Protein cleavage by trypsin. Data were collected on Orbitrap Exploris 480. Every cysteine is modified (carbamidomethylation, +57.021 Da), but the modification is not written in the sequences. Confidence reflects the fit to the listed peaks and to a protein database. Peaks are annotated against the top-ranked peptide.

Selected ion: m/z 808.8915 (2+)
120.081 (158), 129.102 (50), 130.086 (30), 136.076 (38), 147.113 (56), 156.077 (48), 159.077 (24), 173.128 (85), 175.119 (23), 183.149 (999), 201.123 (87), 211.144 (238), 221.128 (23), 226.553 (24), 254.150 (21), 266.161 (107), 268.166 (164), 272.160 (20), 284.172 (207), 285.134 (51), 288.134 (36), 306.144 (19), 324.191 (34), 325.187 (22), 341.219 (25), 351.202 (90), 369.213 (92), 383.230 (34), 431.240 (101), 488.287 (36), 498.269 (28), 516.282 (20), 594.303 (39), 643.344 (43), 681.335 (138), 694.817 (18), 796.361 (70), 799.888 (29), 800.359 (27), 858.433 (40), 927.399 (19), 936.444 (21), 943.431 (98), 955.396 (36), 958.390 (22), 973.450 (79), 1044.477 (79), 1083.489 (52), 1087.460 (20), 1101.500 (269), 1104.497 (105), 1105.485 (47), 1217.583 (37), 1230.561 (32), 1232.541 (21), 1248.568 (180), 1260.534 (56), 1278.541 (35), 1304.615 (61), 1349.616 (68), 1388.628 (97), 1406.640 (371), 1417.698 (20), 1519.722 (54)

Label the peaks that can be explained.
  147.113 y1+
  284.172 y2+
  431.240 y3+
  594.303 y4+
  681.335 y5+
  796.361 y6+
  943.431 y7+
  1044.477 y8+
  1101.500 y9+
  1248.568 y10+
  1349.616 y11+
  1406.640 y12+
  1519.722 y13+
  211.144 b2+
  268.166 b3+
  369.213 b4+
  516.282 b5+
  936.444 b9+
  129.102 y1-H2O+
  130.086 y1-NH3+
  266.161 y2-H2O+
  1083.489 y9-H2O+
  1230.561 y10-H2O+
  1388.628 y12-H2O+
  694.817 y12-H2O++
  351.202 b4-H2O+
  498.269 b5-H2O+
  183.149 a2+
  341.219 a4+
  488.287 a5+
  799.888 parent-H2O++
  159.077 internal GT
  254.150 internal IGT-H2O
  272.160 internal IGT
  285.134 internal FH
  288.134 internal GTF-H2O
  306.144 internal GTF
  120.081 Imm-F
  136.076 Imm-Y

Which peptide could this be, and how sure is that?
PIGTFGTFDSYFHK
Match confidence: 0.99

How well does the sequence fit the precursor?
The calculated m/z comes out at 808.8908, for an error of +0.8 ppm.

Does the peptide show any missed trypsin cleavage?
No.

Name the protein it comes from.
Peptidase family protein (Ferpe_1936, H9UEP2), residues 145 to 158.